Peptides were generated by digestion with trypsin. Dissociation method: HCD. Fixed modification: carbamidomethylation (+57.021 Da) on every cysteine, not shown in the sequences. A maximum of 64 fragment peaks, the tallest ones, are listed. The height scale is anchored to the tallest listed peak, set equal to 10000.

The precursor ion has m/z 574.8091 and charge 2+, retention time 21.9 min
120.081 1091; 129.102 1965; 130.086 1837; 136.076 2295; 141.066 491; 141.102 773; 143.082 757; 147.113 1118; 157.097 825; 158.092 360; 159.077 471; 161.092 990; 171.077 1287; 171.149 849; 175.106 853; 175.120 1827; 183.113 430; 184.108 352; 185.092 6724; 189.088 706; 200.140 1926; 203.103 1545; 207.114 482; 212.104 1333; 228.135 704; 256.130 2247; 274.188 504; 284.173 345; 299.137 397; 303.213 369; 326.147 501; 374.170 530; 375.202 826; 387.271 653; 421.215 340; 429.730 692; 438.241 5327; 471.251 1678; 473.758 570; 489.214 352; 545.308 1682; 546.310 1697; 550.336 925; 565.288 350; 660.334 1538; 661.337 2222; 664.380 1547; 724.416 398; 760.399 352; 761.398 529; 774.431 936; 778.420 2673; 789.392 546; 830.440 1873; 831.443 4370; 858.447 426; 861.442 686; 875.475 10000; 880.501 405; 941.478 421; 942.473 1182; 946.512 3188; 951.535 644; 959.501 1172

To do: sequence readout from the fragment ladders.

The neutral mass calculated from the precursor m/z 574.8091 and charge 2+ is 1147.604 Da.

y series, reading in from the C-terminus, initial value water plus a proton (19.018):
y1 175.120: +156.102 = R
y2 274.188: +99.068 = V
y3 387.271: +113.083 = L/I
y4 550.336: +163.065 = Y
y5 664.380: +114.044 = N
y6 778.420: +114.040 = N
y7 875.475: +97.055 = P
y8 946.512: +71.037 = A
What remains between the final y ion and the whole peptide (MH+)? 202.10 = a mass that would fit T + T

So far the sequence reads <gap 202.10>APNNYLVR, with masses in place of the unread parts. L stands for leucine or isoleucine, which have the same mass.

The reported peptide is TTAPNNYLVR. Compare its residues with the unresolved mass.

Gap 202.10 -> TT (202.095)
The peptide's calculated mass is 1147.599 Da.

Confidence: very strong
What each peak is: 136.076 is immonium Y | 158.092 is y1-17 | 175.106 is a2 | 175.120 is y1 | 184.108 is int. PN-28 | 185.092 is b2-18 | 203.103 is b2 | 212.104 is int. PN | 256.130 is b3-18 | 274.188 is y2 | 326.147 is int. PNN | 387.271 is y3 | 429.730 is y7-17(2+) | 438.241 is y7(2+) | 473.758 is y8(2+) | 489.214 is int. PNNY | 550.336 is y4 | 664.380 is y5 | 761.398 is y6-17 | 778.420 is y6 | 858.447 is y7-17 | 875.475 is y7 | 946.512 is y8